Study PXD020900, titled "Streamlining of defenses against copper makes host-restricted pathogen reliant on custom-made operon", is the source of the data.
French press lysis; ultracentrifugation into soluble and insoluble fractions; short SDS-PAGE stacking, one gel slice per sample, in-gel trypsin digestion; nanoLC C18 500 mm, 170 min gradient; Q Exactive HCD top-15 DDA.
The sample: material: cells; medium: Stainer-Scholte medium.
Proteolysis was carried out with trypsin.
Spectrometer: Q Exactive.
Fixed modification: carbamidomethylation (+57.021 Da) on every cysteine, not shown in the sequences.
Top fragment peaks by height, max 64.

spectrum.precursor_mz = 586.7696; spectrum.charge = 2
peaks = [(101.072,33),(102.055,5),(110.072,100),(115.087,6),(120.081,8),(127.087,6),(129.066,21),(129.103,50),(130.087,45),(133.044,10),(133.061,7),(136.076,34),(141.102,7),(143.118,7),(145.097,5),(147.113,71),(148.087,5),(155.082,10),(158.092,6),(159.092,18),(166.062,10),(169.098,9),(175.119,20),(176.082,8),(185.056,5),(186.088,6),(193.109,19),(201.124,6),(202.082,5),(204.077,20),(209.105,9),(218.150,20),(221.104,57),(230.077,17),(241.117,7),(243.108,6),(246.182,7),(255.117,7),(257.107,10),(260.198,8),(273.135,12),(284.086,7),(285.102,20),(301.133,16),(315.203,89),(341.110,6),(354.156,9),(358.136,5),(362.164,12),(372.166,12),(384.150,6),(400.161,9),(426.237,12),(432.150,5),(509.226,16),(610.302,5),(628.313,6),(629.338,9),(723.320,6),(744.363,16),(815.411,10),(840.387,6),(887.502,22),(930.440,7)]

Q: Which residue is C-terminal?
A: K (lysine).

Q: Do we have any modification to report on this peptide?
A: None to report.

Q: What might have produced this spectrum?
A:
1. GANDADWQPAK 0.99

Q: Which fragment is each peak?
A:
m/z 147.113: y1
m/z 218.150: y2
m/z 315.203: y3
m/z 629.338: y5
m/z 744.363: y6
m/z 815.411: y7
m/z 930.440: y8
m/z 129.066: b2
m/z 243.108: b3
m/z 358.136: b4
m/z 129.103: y1-H2O
m/z 130.087: y1-NH3
m/z 201.124: y2-NH3
m/z 426.237: y4-NH3
m/z 341.110: b4-NH3
m/z 101.072: a2
m/z 159.092: immonium W